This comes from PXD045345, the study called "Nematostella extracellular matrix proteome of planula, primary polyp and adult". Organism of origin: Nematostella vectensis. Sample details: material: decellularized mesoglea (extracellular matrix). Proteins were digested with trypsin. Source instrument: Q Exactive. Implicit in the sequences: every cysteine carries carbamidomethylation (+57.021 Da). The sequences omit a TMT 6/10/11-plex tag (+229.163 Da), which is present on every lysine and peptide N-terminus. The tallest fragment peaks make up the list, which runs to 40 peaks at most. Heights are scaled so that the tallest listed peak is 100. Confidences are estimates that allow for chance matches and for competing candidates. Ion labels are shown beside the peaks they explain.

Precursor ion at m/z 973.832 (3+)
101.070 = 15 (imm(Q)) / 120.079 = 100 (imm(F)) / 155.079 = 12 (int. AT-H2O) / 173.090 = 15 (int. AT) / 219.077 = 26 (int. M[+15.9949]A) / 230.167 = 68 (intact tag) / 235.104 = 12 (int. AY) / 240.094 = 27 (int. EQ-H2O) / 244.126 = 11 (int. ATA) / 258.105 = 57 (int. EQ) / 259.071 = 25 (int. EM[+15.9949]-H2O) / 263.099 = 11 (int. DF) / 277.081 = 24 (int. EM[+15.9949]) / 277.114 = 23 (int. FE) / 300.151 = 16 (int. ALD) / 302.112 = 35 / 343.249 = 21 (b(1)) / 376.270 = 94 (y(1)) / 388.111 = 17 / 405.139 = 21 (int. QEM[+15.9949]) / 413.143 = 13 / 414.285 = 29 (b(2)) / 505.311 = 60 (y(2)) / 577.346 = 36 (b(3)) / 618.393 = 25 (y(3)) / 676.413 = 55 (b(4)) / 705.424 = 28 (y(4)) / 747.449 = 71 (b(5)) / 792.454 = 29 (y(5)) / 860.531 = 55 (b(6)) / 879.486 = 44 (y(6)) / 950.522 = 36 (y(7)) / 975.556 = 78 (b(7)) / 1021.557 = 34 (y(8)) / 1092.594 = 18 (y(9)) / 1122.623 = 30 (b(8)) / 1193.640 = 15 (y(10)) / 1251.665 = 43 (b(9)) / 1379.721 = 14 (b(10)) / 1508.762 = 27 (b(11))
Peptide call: LAYVALDFEQEM[+15.9949]ATAAASSSLEK
Match confidence: confident
Mods: oxidation on M12; Elemental formula: C123[13C]8H209N27[15N]2O43S; Share of listed intensity explained: 95%; Cleavages seen: 21 of 22; Protein: Actin (NEMVEDRAFT_v1g169611, A7SEB1); Species: Nematostella vectensis; Measured neutral mass: 2918.474 Da; Residues the ladder does not order: M12-A13